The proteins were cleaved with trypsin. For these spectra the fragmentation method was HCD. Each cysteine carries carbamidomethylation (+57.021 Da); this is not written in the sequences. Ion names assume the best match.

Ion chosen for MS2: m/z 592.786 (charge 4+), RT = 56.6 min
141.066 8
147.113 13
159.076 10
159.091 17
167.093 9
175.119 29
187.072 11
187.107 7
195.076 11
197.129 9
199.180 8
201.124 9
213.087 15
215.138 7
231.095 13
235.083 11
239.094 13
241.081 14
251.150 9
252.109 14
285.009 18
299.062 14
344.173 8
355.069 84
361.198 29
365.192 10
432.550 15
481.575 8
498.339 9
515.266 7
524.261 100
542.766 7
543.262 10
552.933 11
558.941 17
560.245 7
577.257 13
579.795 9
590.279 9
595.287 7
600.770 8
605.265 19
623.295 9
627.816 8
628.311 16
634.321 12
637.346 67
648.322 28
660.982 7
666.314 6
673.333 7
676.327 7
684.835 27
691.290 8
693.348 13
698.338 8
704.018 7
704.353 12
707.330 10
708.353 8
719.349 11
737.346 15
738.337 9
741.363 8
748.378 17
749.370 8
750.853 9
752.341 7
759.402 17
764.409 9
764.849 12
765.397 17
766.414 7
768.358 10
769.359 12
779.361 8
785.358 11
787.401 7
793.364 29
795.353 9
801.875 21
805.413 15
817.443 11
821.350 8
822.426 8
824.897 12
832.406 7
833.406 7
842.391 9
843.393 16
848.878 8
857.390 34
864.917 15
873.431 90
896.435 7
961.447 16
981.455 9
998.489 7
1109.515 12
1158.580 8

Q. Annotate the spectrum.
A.
175.119 y1
361.198 y2
524.261 y3
637.346 y4
765.397 y5
822.426 y6
768.358 y12^2+
824.897 y13^2+
873.431 y14^2+
628.311 y15^3+
666.314 y16^3+
704.018 y17^3+
833.406 b7
344.173 y2-NH3
748.378 y5-NH3
864.917 y14-NH3^2+
241.081 b2-H2O
605.265 b5-H2O
515.266 b9-NH3^2+
627.816 b11-H2O^2+
684.835 b12-H2O^2+
764.849 b13-H2O^2+
793.364 b14-H2O^2+
857.390 b15-H2O^2+
231.095 a2
252.109 internal NH
365.192 internal LNH
159.091 immonium W
704.353 y17^3+ isotope

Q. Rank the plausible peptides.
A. EELNHPLGRPENCGQIYWR
Confidence: 99%

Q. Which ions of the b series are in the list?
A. b7.

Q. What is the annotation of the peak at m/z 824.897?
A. That's y13^2+ at m/z 824.897, in other words the last 13 residues (LGRPENCGQIYWR), charge 2+.